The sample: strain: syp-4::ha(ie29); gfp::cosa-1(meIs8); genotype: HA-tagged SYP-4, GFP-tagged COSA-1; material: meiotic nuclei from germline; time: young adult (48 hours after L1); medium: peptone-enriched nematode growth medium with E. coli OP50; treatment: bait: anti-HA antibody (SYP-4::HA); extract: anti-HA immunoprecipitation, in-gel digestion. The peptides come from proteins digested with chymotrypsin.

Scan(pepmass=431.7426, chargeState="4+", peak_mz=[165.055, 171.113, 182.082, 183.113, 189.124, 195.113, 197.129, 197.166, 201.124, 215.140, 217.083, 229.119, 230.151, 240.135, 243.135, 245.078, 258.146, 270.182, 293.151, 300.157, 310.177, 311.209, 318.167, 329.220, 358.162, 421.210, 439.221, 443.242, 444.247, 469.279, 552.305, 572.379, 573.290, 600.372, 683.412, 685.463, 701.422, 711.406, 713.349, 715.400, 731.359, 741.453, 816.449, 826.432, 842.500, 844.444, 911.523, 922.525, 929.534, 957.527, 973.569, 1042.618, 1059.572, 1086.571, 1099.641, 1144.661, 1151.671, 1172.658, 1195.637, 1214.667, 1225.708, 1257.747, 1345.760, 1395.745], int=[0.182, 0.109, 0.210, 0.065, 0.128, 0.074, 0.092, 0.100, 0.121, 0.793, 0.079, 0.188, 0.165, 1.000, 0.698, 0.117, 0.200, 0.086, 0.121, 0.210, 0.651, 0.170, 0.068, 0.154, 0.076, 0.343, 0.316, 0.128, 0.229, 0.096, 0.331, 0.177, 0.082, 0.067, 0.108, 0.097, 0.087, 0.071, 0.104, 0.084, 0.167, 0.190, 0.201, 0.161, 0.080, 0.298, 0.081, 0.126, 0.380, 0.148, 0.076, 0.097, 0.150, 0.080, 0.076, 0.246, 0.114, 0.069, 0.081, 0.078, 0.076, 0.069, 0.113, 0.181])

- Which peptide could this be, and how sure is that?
  1. SKLDETKKEILEKY [firm, 99%]

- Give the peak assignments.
    182.082 y1
  293.151 y2-NH3
  310.177 y2
  311.209 b3-H2O
  329.220 b3
  358.162 int(LDE)
  421.210 y3-H2O
  439.221 y3
  444.247 b4
  552.305 y4
  573.290 b5
  922.525 y7
  1059.572 b9
  1144.661 a10
  1151.671 y9
  1172.658 b10
  1395.745 y11

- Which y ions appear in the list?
  y1, y2, y3, y4, y7, y9 and y11.

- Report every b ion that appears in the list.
  b3, b4, b5, b9 and b10.

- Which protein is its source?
  Very-long-chain 3-oxooacyl-coA reductase let-767 (let-767, Q09517), residues 82 to 95.

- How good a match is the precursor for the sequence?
  The calculated m/z is 431.7424, so the error is +0.5 ppm.